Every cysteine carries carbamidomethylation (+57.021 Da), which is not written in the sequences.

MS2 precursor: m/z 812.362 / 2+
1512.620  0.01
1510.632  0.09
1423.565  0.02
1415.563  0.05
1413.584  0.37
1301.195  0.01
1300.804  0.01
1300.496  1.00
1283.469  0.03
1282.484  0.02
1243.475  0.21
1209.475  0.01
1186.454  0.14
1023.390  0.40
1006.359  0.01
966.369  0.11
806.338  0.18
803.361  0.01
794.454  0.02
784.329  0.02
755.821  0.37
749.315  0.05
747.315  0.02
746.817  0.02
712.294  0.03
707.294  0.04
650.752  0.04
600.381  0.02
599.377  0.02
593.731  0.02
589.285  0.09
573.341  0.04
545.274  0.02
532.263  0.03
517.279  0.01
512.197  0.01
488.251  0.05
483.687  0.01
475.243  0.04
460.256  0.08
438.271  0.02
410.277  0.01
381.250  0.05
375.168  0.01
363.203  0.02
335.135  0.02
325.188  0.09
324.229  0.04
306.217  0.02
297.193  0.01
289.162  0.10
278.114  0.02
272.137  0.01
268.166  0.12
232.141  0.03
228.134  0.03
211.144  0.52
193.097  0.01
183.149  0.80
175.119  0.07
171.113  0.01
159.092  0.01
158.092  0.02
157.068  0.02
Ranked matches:
  IPIGGYGCGCGGWGGR	confident, 99%
Chemical formula: C69H102N22O20S2; Explained intensity: 91%; Cleavages seen: 15 of 15; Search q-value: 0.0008; Protein match: Chorion class B (BmCho-80, A0A0K2S333); Protein positions: 22-37; Neutral mass: 1622.709 Da; Order not shown by the fragments: none
Marked peaks: 1300.496 y13, 183.149 a2, 211.144 b2, 1023.390 y10, 755.821 y15(2+), 1413.584 y14, 1243.475 y12, 806.338 y8, 1186.454 y11, 268.166 int. PIG, 966.369 y9, 289.162 y3, 1510.632 y15, 589.285 y6, 325.188 int. PIGG, 175.119 y1, 488.251 int. PIGGY, 381.250 b4, 749.315 y7, 707.294 y14(2+), 650.752 y13(2+), 324.229 b3, 475.243 y4, 532.263 y5, 232.141 y2, 228.134 int. IGG, 1283.469 y13-NH3, 593.731 y11(2+), 278.114 int. GGY, 438.271 b5, 158.092 y1-NH3, 335.135 int. GGYG, 306.217 b3-H2O, 545.274 int. PIGGYG, 159.092 W immonium, 171.113 int. IG, 1006.359 y10-NH3, 803.361 parent-H2O(2+), 272.137 y3-NH3, 512.197 y10(2+), 410.277 a5, 483.687 y9(2+)

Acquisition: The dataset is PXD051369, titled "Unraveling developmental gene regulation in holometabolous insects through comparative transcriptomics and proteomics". Origin (species): Bombyx mori. Sample details: material: whole animal; time: egg, freshly laid (white); stage: egg. Proteins were proteolysed with trypsin. Mass spectrometer: Orbitrap Exploris 480. Fragmentation method: HCD.